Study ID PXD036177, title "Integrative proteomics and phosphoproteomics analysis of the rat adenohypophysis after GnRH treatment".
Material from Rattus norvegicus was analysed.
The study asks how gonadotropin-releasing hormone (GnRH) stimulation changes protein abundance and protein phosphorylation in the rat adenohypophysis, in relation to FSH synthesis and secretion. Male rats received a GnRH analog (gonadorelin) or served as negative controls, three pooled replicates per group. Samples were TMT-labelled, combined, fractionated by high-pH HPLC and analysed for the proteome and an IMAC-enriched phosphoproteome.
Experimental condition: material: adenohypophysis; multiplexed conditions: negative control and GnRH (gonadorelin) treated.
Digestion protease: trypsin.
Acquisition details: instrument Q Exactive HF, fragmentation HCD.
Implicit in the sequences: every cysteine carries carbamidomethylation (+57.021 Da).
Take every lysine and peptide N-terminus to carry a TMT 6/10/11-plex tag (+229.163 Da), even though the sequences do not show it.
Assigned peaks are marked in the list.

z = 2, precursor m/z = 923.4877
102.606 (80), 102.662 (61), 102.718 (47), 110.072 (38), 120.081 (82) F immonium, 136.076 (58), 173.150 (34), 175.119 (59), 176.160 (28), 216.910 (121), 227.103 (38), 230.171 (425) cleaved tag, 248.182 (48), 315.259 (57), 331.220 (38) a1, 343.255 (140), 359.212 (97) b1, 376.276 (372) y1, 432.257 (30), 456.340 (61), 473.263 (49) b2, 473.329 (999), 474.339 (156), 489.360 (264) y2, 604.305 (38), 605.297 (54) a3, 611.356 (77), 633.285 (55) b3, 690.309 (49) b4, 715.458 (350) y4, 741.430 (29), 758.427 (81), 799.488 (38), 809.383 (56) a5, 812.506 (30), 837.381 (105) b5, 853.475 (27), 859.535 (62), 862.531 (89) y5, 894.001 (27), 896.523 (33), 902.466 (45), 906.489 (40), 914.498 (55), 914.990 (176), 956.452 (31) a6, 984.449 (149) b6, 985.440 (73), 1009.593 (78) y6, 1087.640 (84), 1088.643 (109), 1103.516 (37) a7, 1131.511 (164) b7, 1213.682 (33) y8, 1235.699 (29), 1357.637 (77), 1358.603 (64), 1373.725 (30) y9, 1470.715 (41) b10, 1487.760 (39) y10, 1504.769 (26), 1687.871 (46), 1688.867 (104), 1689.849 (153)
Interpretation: ENCGFFFPEIK, 0.99
PTMs: only the fixed ones
Calculated monoisotopic mass: 1844.9537 Da
Protein: 5'-nucleotidase domain-containing protein 1 (Nt5dc1, A0A9K3Y748)
Position in protein: 183-193